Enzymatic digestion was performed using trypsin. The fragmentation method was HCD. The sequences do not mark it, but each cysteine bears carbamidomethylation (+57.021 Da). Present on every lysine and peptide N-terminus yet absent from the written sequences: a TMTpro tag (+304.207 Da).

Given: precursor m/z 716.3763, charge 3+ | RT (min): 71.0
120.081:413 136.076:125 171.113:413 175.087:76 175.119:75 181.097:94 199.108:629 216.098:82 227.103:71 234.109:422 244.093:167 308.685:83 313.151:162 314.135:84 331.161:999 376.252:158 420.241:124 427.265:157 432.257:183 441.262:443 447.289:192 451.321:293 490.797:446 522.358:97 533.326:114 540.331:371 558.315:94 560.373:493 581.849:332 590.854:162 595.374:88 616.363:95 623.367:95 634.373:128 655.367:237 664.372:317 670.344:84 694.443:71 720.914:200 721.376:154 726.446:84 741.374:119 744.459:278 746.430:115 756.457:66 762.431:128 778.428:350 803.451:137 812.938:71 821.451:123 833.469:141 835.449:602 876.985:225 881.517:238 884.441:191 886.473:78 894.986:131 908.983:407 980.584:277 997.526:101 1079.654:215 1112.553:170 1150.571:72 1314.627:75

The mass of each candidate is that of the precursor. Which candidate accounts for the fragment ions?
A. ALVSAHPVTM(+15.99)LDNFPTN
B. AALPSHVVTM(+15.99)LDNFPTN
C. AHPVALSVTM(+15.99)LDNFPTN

Candidate B, AALPSHVVTM(+15.99)LDNFPTN. Looking at matched b and y ions, we get 13 for A, 18 for B and 13 for C.

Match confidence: 99%
Marked peaks: imm. F = 120.081, internal PT-CO = 171.113, internal PT-H2O = 181.097, internal PT = 199.108, y2-H2O = 216.098, y2 = 234.109, y3-H2O = 313.151, y3-NH3 = 314.135, y3 = 331.161, b1 = 376.252, b6-H2O++ = 432.257, b6++ = 441.262, b2 = 447.289, b7++ = 490.797, b8++ = 540.331, b3 = 560.373, b9-H2O++ = 581.849, b9++ = 590.854, b10-H2O++ = 655.367, b10++ = 664.372, b11++ = 720.914, b5-H2O = 726.446, b5 = 744.459, b12++ = 778.428, b13++ = 835.449, b6 = 881.517, b14++ = 908.983, b7 = 980.584, b8 = 1079.654